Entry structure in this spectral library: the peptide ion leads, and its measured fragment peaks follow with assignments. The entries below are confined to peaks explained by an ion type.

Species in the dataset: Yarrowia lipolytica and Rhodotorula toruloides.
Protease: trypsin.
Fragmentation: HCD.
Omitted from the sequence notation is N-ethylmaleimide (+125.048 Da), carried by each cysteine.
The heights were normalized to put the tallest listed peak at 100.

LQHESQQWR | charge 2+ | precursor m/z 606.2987
485.727 (100) "y7++"
970.445 (63) "y7"
833.388 (35) "y6"
704.344 (29) "y5"
540.751 (16) "y8-H2O++"
541.242 (13) "y8-NH3++"
242.150 (12) "b2"
361.196 (10) "y2"
597.779 (8) "precursor-NH3++"
110.070 (8) "Imm-H"
379.211 (7) "b3"
Assignment confidence: 99%

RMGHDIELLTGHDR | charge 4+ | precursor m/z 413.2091
420.197 (100) "b7++"
585.277 (65) "y5"
299.133 (58) "b5++"
476.739 (48) "b8++"
484.229 (48) "y4"
110.071 (32) "Imm-H"
839.387 (32) "b7"
175.119 (25) "y1"
597.259 (25) "b5"
355.675 (24) "b6++"
214.106 (23) "y3++"
408.709 (21) "precursor-H2O++++"
345.171 (19) "b3"
241.619 (17) "b4++"
698.361 (16) "y6"
427.206 (15) "y3"
242.617 (14) "y4++"
290.146 (14) "y2"
215.139 (14) "internal-LT"
952.473 (12) "b8"
293.140 (11) "y5++"
482.233 (10) "b4"
811.441 (9) "y7"
461.742 (9) "y8-H2O++"
349.683 (7) "y6++"
470.747 (7) "y8++"
358.162 (7) "internal-DIE"
243.134 (7) "internal-IE"
940.485 (6) "y8"
567.272 (6) "y5-H2O"
410.185 (5) "y3-NH3"
680.344 (5) "y6-H2O"
253.093 (5) "internal-HD"
Assignment confidence: 99%

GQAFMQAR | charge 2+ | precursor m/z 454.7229
723.360 (100) "y6"
652.323 (52) "y5"
186.087 (41) "b2"
505.255 (33) "y4"
169.060 (26) "b2-NH3"
257.124 (13) "b3"
374.214 (12) "y3"
175.119 (6) "y1"
246.156 (5) "y2"
120.080 (5) "Imm-F"
240.098 (3) "b3-NH3"
191.118 (3) "internal-AF-CO"
158.092 (2) "a2"
834.387 (2) "y7-NH3"
326.667 (2) "y5++"
446.211 (2) "precursor-NH3++"
219.113 (2) "internal-AF"
357.190 (1) "y3-NH3"
706.333 (1) "y6-NH3"
635.295 (1) "y5-NH3"
488.226 (1) "y4-NH3"
260.106 (1) "internal-MQ"
Assignment confidence: 99%

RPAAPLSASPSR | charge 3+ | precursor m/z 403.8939
396.237 (100) "b4"
604.309 (48) "y6"
446.237 (33) "y4"
359.206 (24) "y3"
175.119 (21) "y1"
517.277 (20) "y5"
606.371 (15) "b6"
368.240 (13) "a4"
693.403 (13) "b7"
675.400 (12) "b7-H2O"
717.395 (11) "y7"
342.181 (9) "y3-NH3"
112.087 (4) "Imm-R-NH3"
Assignment confidence: 99%